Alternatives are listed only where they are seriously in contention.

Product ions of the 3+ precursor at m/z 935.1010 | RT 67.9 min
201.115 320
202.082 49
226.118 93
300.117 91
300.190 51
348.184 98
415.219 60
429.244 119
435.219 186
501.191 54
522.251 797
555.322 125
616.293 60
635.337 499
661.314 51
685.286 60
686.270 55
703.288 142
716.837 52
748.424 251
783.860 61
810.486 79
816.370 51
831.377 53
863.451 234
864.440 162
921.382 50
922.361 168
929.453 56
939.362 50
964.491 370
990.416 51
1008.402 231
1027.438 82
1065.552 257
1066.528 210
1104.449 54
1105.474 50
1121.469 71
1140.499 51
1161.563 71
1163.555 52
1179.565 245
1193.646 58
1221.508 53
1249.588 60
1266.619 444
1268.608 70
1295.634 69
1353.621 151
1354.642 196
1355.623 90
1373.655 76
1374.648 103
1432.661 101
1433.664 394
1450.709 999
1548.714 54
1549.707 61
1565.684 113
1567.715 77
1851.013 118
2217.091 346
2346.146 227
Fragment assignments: int. NS at 202.082, int. DPS at 300.117, b3 at 300.190, y3 at 348.184, b4 at 415.219, y4 at 435.219, y5 at 522.251, b6 at 616.293, y6 at 635.337, y14-H2O(2+) at 716.837, y7 at 748.424, y8 at 863.451, b8-H2O at 921.382, b8-NH3 at 922.361, y9 at 964.491, b9-H2O at 1008.402, y10 at 1065.552, y11-H2O at 1161.563, y11 at 1179.565, y12-NH3 at 1249.588, y12 at 1266.619, b12 at 1353.621, b13-H2O at 1432.661, y14-NH3 at 1433.664, y14 at 1450.709, y15-NH3 at 1548.714, y15-NH3 iso1 at 1549.707
Call: SLVDNSC[Carbamidomethyl]YSIVDPSSNTTDIISSNSK (99%)
Theoretical neutral mass: 2802.2865 Da; Precursor error: -1.9 ppm; Cleavages seen: 14 of 25; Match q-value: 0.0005; Protein: Dipeptidyl-peptidase V (SMACR_04565, A0A8S9A5Q7); Location: 436-461; Organism: Sordaria macrospora; Observed mass: 2802.281 Da; Peptide ends: one end was not made by the enzyme; Order not shown by the fragments: S1-V3, N5-S6, C7-D12, P13-S14, N24-K26

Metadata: Sample: Sordaria macrospora. The proteins underwent trypsin digestion.